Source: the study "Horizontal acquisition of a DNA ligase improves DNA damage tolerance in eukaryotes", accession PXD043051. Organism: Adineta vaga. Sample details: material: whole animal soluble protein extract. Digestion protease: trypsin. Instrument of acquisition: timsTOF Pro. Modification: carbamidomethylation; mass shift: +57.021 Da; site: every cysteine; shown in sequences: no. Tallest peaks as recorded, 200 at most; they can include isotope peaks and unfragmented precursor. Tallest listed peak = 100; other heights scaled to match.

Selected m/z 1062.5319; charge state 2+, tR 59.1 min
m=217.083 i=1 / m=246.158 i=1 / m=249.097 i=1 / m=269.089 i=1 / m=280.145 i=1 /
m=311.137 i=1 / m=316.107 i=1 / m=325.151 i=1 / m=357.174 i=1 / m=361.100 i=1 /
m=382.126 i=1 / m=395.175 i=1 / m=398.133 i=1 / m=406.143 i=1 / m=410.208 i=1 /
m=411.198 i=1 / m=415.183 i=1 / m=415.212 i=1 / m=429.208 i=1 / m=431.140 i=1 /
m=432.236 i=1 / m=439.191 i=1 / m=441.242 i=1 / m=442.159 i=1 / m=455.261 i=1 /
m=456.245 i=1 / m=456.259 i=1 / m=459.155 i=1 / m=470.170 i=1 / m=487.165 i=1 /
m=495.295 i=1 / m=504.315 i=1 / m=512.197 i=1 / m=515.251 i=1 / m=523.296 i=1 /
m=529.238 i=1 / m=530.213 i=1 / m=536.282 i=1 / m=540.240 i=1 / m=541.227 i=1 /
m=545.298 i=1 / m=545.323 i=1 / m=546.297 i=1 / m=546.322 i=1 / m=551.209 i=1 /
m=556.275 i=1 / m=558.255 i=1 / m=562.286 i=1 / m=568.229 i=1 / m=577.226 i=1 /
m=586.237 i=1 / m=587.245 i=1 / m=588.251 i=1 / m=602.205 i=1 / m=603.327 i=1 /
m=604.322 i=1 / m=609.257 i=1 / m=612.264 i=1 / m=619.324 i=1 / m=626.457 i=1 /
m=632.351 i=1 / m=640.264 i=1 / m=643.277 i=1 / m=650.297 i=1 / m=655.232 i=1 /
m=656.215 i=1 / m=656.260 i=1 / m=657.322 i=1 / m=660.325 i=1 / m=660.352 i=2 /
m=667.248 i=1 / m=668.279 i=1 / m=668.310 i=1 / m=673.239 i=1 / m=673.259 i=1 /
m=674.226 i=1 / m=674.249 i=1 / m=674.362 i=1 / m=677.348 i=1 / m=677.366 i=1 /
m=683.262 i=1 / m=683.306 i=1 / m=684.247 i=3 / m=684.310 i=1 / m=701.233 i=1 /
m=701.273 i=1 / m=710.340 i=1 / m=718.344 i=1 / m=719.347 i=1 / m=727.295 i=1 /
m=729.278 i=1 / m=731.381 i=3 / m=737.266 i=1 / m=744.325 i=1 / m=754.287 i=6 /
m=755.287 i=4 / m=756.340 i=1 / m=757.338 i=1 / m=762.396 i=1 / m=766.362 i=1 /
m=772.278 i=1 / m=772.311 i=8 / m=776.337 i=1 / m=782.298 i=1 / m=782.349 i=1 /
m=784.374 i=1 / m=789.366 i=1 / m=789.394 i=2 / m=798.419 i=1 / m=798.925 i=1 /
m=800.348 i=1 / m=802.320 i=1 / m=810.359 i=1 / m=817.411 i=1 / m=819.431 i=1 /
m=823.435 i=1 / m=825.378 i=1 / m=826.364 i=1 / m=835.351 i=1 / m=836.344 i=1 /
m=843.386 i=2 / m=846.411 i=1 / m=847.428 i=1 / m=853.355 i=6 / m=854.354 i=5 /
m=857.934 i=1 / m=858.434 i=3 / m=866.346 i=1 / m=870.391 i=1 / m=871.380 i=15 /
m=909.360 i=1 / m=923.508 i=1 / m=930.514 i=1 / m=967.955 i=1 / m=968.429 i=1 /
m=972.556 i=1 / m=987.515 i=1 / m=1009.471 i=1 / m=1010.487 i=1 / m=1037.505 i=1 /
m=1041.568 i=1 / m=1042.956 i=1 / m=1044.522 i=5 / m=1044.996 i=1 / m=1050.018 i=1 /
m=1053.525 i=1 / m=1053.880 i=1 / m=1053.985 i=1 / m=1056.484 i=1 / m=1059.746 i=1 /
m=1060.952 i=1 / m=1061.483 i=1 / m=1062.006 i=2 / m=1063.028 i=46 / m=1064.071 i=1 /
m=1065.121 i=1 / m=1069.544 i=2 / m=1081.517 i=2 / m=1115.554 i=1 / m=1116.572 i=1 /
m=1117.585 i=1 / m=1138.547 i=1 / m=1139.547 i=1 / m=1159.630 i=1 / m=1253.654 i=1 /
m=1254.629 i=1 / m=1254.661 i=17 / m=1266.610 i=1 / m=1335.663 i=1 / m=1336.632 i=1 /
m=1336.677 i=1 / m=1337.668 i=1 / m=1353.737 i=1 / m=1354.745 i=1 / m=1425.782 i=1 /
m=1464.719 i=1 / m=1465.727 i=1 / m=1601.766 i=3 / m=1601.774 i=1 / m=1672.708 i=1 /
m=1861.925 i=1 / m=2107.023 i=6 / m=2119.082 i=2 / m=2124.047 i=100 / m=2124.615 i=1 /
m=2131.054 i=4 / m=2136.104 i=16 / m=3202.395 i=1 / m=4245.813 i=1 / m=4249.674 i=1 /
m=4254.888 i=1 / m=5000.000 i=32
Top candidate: VYFIHEGYQGLVDGGNSIR
Chance of being right: 90%
Modifications: none; Theoretical neutral mass: 2123.0436 Da; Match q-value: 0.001; Observed mass: 2123.049 Da
Matched peaks: 410.208 b3, 495.295 a4, 523.296 b4, 546.297 y5, 603.327 y6, 660.352 b5, 718.344 y7, 719.347 y7 isotope, 789.394 b6, 817.411 y8, 846.411 b7, 857.934 y16++, 930.514 y9, 987.515 y10, 1009.471 b8, 1053.525 parent-H2O++, 1335.663 y13, 1336.677 y13 isotope, 1464.719 y14, 1465.727 y14 isotope, 1601.766 y15, 1861.925 y17, 2124.047 parent
Probably mixed in: VADENGNAVPIGEQGEIWAR (2+, m/z 1063.02): 246.158 y2, 415.183 b4, 432.236 y3, 545.323 y4, 674.362 y5, 731.381 y6, 870.391 b9